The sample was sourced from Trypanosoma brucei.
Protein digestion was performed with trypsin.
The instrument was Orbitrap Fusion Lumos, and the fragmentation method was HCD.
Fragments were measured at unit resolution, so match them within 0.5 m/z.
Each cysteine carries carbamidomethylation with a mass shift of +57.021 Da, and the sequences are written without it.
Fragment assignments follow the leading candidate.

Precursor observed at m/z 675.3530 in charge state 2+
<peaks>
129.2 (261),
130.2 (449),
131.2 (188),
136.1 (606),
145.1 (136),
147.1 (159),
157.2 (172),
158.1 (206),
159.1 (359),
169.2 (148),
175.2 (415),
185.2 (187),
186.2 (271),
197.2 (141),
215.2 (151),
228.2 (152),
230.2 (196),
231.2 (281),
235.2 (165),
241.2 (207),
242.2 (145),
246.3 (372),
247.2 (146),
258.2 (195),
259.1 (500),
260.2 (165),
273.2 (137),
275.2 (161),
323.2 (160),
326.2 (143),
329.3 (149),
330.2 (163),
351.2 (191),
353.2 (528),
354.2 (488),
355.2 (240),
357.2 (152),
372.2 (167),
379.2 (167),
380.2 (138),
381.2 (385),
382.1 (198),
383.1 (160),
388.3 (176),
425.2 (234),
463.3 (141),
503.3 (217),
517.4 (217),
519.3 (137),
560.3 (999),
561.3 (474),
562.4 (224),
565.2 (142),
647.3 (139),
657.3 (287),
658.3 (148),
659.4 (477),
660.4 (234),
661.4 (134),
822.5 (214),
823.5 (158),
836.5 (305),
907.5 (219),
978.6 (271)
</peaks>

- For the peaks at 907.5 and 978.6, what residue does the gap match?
  Gap: 71.1 | Match: alanine (A) | Residue mass: 71.0

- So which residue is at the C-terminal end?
  K, lysine.

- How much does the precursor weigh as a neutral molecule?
  Computed: 1348.691 Da. Method: (m/z − 1.00728) × 2.

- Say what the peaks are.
  y1	147.1
y2	275.2
y3	388.3
y4	517.4
y7	836.5
y8	907.5
y9	978.6
b2	259.1
b3	372.2
y1-NH3	130.2
y2-NH3	258.2
b2-H2O	241.2
b4-H2O	425.2
b6-H2O	659.4
a2	231.2
immonium Y	136.1
b6-H2O isotope	660.4

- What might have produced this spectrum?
    EEIAAYGVELQK, near certain

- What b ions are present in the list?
  b2 and b3.